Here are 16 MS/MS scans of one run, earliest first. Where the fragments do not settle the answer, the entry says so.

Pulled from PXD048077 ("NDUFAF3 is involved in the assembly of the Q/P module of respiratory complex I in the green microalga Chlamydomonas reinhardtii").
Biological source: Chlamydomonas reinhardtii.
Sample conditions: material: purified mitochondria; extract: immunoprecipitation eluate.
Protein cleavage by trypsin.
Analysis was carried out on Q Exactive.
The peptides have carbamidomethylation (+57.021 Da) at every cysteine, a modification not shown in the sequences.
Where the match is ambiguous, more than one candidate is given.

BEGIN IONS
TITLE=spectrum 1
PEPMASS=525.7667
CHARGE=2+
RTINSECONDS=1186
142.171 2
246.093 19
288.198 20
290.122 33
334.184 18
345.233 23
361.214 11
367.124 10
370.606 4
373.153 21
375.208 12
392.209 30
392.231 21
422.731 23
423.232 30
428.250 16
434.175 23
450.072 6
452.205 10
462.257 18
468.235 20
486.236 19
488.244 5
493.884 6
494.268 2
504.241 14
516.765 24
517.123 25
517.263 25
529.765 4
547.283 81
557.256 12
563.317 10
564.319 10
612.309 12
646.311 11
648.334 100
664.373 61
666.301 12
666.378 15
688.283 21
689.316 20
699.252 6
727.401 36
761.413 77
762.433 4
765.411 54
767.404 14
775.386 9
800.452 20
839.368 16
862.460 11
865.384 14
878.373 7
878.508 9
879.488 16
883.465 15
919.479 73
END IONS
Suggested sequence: MGTLTSDVAR (99%)
Molecular formula: C42H75N13O16S | Calculated mass: 1049.5175 Da
Peak identities: b3 290.122; y8-H2O^2+ 422.731; b5-H2O 486.236; b5 504.241; precursor-H2O^2+ 516.765; precursor-H2O^2+ 13C 517.263; y5 547.283; y6 648.334; y7 761.413; y8 862.460; y9 919.479

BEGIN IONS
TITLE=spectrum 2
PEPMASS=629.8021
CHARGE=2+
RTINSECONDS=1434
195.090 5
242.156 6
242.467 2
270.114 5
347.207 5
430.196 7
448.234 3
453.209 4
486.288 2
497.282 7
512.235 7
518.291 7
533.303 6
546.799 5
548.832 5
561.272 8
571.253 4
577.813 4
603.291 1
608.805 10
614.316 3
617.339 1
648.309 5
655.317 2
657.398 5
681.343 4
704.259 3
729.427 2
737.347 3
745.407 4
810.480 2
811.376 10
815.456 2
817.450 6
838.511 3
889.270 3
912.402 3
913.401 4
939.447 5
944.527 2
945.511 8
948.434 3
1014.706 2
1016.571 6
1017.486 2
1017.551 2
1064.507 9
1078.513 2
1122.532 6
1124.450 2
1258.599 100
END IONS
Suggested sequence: HGPGVYWDTAR (99%)
Molecular formula: C57H79N17O16 | Calculated mass: 1257.5891 Da
Peak identities: b2 195.090; y3 347.207; b5 448.234; y10^2+ 561.272; y5 648.309; y6 811.376; b8 912.402; y9 1064.507; precursor 1258.599

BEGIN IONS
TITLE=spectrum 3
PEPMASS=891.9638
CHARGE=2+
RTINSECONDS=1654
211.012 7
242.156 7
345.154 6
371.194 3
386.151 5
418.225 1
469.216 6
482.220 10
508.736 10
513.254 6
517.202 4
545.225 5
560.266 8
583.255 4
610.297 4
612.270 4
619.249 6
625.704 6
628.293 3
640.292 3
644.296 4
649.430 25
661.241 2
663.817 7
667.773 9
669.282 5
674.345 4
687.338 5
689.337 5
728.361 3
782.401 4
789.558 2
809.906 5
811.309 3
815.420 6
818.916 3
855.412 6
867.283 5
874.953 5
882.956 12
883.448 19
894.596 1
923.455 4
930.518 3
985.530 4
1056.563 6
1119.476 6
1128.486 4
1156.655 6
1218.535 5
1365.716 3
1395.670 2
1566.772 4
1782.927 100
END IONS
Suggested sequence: QLEQEVAGLKGPDAEAK (99%)
Molecular formula: C76H127N21O28 | Calculated mass: 1781.9159 Da
Peak identities: b3 371.194; y4 418.225; b4-NH3 482.220; b5 628.293; b13-H2O^2+ 674.345; y7 687.338; b16-H2O^2+ 809.906; y8 815.420; b16^2+ 818.916; b8 855.412; precursor-H2O^2+ 882.956; precursor-NH3^2+ 883.448; y10 985.530; y11 1056.563; b13 1365.716; precursor 1782.927

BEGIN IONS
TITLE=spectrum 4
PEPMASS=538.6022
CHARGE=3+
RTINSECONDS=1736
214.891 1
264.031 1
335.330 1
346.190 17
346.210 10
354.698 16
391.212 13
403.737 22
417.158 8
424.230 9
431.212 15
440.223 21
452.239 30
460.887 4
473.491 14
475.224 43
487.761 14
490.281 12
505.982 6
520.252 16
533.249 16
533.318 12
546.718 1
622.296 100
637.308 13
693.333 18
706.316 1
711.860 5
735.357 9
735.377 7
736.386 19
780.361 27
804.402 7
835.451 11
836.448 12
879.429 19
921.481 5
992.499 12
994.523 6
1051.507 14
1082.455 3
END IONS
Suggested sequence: LGQHEAVVSAFEGNR (90%)
Molecular formula: C69H108N22O23 | Calculated mass: 1612.7958 Da
Peak identities: y3 346.190; y8-H2O^2+ 431.212; y8^2+ 440.223; b9-H2O^2+ 452.239; y4 475.224; b10-H2O^2+ 487.761; y5 622.296; y6 693.333; b7 735.377; y7 780.361; y8 879.429; b9 921.481; b10 992.499

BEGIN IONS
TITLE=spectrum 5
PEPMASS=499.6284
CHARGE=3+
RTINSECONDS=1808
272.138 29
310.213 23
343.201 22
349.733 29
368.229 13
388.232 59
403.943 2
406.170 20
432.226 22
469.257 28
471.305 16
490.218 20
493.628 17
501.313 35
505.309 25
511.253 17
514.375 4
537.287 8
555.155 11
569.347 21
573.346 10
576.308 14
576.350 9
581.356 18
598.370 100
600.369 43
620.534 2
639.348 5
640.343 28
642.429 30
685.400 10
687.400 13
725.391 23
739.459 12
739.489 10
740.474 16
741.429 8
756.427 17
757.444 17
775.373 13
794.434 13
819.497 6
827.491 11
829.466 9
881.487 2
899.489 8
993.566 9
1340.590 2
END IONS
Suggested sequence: FLKPSPAASPIVNR (90%)
Molecular formula: C69H113N19O18 | Calculated mass: 1495.8511 Da
Peak identities: y2-NH3 272.138; internal PIV 310.213; y6^2+ 343.201; y3 388.232; precursor-H2O^3+ 493.628; y4 501.313; internal PSPAAS 511.253; b5 573.346; y5 598.370; y6 685.400; b7 741.429; y7 756.427; b9-H2O 881.487; b9 899.489; y10-H2O 993.566

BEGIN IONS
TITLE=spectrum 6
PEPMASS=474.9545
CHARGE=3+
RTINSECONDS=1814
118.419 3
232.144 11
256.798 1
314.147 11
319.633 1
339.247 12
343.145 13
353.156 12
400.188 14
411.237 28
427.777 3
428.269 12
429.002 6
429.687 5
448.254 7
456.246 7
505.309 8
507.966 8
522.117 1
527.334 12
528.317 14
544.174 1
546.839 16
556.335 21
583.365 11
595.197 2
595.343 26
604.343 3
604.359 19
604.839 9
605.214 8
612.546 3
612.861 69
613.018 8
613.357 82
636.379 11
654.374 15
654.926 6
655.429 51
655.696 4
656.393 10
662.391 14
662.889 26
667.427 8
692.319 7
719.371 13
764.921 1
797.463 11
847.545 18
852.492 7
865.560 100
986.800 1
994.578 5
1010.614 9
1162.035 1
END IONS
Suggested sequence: VVNTGSPIKVPVGR (99%)
Molecular formula: C63H111N19O18 | Calculated mass: 1421.8354 Da
Peak identities: y2 232.144; y4-NH3 411.237; y4 428.269; y10^2+ 505.309; y5 527.334; y11-H2O^2+ 546.839; y12-NH3^2+ 604.343; y12^2+ 612.861; y12^2+ 13C 613.357; y6 655.429; y13^2+ 662.391; y8 865.560

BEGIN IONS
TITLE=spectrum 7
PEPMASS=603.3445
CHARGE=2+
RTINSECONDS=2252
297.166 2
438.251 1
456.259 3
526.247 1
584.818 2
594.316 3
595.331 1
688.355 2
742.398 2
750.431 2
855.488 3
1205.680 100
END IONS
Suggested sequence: YGIIFRPSPR (60%); else anything else (40%)
Peak identities: y4-H2O 438.251; y4 456.259; y5-NH3 595.331; y6-NH3 742.398; b6 750.431; y7-NH3 855.488; precursor 1205.680

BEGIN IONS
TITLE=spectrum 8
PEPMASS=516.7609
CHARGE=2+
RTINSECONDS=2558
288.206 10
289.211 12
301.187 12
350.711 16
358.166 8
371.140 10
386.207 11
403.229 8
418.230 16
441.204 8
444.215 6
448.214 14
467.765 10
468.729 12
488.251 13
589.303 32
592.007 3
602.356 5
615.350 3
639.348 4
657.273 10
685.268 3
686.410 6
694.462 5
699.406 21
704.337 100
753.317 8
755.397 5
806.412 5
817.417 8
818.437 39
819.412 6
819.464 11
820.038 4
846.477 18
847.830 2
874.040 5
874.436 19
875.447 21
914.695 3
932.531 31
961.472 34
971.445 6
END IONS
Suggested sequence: ASGIDWDLR (99%)
Molecular formula: C45H69N13O15 | Calculated mass: 1031.5036 Da
Peak identities: y2 288.206; y3-NH3 386.207; y3 403.229; b5 444.215; y4 589.303; y5 704.337; y6 817.417; y7 874.436; y8 961.472

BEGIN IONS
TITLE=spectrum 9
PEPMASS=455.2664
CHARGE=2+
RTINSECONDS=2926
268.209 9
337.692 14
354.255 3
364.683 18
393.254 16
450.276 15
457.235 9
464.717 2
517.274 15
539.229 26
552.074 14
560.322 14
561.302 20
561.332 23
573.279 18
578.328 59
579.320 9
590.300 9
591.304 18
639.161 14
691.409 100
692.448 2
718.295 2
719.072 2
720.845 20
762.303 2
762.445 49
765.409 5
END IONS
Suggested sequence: FAIQGFVK (99%)
Molecular formula: C45H68N10O10 | Calculated mass: 908.5120 Da
Peak identities: y6-NH3^2+ 337.692; y3 393.254; y4 450.276; b5 517.274; y5-NH3 561.302; y5 578.328; y6 691.409; y7 762.445

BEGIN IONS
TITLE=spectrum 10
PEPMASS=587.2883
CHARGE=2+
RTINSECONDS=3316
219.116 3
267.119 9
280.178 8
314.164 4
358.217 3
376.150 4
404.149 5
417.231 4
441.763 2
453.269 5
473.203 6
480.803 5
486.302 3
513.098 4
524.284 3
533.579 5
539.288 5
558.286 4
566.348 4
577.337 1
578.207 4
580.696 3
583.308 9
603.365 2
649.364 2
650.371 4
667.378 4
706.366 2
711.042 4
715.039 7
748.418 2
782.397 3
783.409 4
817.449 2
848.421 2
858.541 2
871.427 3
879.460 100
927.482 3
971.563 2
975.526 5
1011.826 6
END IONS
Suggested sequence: YMPDYPLFK (90%)
Molecular formula: C58H80N10O14S | Calculated mass: 1172.5576 Da
Peak identities: a2 267.119; internal PDY 376.150; internal PDYP 473.203; y5 667.378; y6 782.397; y7 879.460

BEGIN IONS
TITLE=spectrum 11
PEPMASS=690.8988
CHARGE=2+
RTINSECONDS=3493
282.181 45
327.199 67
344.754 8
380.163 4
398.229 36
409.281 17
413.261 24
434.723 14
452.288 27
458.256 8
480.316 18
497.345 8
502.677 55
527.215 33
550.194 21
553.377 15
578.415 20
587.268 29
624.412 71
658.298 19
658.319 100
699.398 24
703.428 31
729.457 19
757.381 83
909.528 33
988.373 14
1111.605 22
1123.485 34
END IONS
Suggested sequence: AVVGALLVADPEAR (90%)
Molecular formula: C61H105N17O19 | Calculated mass: 1379.7773 Da
Peak identities: b4 327.199; y5 587.268; b7 624.412; y6 658.319; y7 757.381; b10 909.528; y11 1111.605

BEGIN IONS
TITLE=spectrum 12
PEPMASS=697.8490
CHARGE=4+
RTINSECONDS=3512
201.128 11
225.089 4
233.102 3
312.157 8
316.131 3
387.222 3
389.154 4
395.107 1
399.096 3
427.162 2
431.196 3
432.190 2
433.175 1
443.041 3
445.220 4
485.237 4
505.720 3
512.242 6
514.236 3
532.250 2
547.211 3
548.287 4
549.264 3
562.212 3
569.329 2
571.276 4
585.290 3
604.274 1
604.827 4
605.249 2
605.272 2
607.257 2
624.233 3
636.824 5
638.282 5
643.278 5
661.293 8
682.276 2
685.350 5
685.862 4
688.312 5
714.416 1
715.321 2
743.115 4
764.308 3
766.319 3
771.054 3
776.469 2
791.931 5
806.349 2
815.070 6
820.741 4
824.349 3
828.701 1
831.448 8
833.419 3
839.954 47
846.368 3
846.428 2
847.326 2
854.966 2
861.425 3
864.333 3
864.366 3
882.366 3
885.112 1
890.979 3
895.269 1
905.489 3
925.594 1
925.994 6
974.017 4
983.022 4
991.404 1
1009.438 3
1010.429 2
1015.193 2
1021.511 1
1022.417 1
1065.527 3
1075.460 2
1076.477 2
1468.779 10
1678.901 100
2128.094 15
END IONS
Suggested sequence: EVTMAEYNATPLVYLQSPDRHPTR (90%)
Molecular formula: C122H190N34O39S | Calculated mass: 2787.3650 Da
Peak identities: b3-H2O 312.157; internal TMAE 433.175; b5-H2O 514.236; b5 532.250; b6-H2O 643.278; b6 661.293; y11^2+ 685.350; internal PLVYLQ 714.416; b7-H2O 806.349; b7 824.349; y14-NH3^2+ 831.448; y14^2+ 839.954; y7-NH3 861.425; y16^2+ 925.994; y17-H2O^2+ 974.017; y17^2+ 983.022; b9-H2O 991.404; b9 1009.438; y12 1468.779; y14 1678.901; y18 2128.094

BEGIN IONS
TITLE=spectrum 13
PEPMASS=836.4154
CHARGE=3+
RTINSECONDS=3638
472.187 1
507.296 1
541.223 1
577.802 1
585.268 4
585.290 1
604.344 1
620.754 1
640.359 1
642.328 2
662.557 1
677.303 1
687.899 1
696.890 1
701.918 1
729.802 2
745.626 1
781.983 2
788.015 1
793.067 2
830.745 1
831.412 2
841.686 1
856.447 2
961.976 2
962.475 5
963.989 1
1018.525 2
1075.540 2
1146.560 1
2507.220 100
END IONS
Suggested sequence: MPENLPDAQEPLWDRAPLMQR (60%); else anything else (40%)
Peak identities: b4 472.187; y9-H2O^2+ 577.802; b5 585.268; y16^2+ 961.976; y17^2+ 1018.525; y18^2+ 1075.540; precursor 2507.220

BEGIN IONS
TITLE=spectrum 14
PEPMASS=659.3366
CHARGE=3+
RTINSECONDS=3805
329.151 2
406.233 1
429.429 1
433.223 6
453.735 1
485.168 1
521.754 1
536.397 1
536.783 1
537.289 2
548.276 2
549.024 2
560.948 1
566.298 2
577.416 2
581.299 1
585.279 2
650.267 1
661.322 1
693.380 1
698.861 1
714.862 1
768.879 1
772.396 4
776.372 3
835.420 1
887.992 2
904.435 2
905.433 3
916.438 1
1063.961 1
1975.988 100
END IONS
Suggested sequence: [Gln->pyro-Glu]-QIAHFLLEHGADINATDK (90%)
Molecular formula: C88H134N24O28 | Calculated mass: 1974.9799 Da
Peak identities: b4 433.223; b9^2+ 536.783; y5 548.276; b6 693.380; y13^2+ 698.861; b13^2+ 714.862; y14^2+ 772.396; y7 776.372; y9 904.435; precursor 1975.988

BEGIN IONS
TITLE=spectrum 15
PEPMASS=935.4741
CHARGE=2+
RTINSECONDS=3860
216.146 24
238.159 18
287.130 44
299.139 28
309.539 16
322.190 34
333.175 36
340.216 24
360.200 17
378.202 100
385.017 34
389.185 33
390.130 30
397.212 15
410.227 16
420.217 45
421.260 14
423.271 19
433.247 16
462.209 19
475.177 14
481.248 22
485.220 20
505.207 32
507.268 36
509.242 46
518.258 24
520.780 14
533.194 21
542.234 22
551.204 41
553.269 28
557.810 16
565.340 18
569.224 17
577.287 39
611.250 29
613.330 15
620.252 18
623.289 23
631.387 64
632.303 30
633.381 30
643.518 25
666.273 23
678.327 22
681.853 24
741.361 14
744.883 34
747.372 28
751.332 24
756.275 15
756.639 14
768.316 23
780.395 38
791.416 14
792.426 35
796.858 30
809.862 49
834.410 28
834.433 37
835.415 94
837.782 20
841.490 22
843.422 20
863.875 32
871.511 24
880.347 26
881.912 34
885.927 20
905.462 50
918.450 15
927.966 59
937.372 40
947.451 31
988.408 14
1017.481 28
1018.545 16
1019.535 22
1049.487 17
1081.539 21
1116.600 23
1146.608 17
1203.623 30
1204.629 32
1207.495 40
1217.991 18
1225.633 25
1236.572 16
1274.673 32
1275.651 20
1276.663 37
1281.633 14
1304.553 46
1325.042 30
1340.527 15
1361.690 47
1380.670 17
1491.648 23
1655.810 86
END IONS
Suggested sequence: TLYMSAGQINCPIVFR (99%)
Molecular formula: C83H132N22O23S2 | Calculated mass: 1868.9277 Da
Peak identities: y2 322.190; b3 378.202; y3 421.260; a4 481.248; internal INCP 485.220; b4 509.242; y5 631.387; y6 791.416; y7 905.462; b9-H2O 947.451; y8 1018.545; y9 1146.608; y10 1203.623; y10 13C 1204.629; y11 1274.673; y12 1361.690; y14 1655.810

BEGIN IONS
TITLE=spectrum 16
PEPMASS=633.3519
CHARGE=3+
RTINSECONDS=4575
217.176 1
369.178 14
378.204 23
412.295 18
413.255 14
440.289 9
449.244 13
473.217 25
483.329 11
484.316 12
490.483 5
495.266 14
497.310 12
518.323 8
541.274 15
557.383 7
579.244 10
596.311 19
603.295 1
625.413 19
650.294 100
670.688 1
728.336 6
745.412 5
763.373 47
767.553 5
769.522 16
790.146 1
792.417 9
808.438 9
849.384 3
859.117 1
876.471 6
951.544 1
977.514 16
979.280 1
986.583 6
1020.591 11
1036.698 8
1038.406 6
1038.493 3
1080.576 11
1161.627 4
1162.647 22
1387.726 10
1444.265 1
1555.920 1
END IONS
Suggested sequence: VLQVAPEALTLLADSAMR (90%)
Molecular formula: C83H144N22O26S | Calculated mass: 1897.0343 Da
Peak identities: internal APEA 369.178; a4 412.295; b4 440.289; y5 579.244; y6 650.294; y7 763.373; y8 876.471; y9 977.514; y11 1161.627; y13 1387.726